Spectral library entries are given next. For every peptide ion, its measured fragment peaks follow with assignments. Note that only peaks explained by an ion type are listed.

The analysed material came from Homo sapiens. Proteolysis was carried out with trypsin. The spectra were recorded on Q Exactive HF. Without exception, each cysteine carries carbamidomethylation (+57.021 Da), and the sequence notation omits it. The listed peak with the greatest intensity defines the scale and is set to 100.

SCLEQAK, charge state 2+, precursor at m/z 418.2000
101.071 7 imm(Q)
102.056 4 imm(E)
129.102 100 y1-H2O
130.086 23 y1-NH3
147.113 33 y1
218.151 5 y2
220.074 4 a2
248.069 13 b2
328.197 6 y3-H2O
329.182 12 y3-NH3
346.206 4 y3
457.240 5 y4-H2O
475.249 12 y4
588.333 25 y5
Posterior probability: 90%

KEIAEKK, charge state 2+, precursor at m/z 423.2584
102.056 4 imm(E)
129.103 100 y1-H2O
130.087 8 y1-NH3
147.113 14 y1
240.135 28 b2-H2O
414.253 21 prec-H2O 2+
475.287 13 y4
588.367 19 y5
Posterior probability: 90%

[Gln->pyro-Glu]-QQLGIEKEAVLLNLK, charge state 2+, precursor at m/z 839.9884
129.103 100 y1-H2O
130.086 11 y1-NH3
147.113 52 y1
240.098 13 b2
260.197 32 y2
341.219 8 int LLN
353.182 41 b3
374.240 14 y3
410.206 61 b4
487.325 11 y4
495.293 17 a5
523.286 11 b5
600.407 34 y5
899.559 17 y8
980.508 16 b9
1079.563 15 b10
1156.693 18 y10
Posterior probability: 99%

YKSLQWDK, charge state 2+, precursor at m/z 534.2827
101.072 7 imm(Q)
129.102 100 y1-H2O
130.086 11 y1-NH3
136.076 37 imm(Y)
147.113 13 y1
262.139 3 y2
292.165 3 b2
329.183 9 int SLQ
443.743 2 y7-H2O 2+
448.218 11 y3
452.749 3 y7 2+
559.250 4 y4-NH3
689.359 3 y5
776.396 28 y6
904.497 3 y7
Posterior probability: 90%

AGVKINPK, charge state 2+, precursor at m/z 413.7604
101.072 4 a2
129.066 6 b2
129.102 100 y1-H2O
130.087 13 y1-NH3
147.112 21 y1
226.155 16 b5-H2O 2+
228.133 4 b3
228.171 3 int VK
244.166 46 y2
291.683 5 y5-NH3 2+
300.198 11 y5 2+
339.202 3 b4-NH3
341.182 4 y3-NH3
356.230 6 b4
358.208 12 y3
378.243 26 y7 2+
451.305 5 b5-H2O
469.314 4 b5
471.294 29 y4
583.357 16 b6
599.390 41 y5
698.453 6 y6
755.473 4 y7
Posterior probability: 99%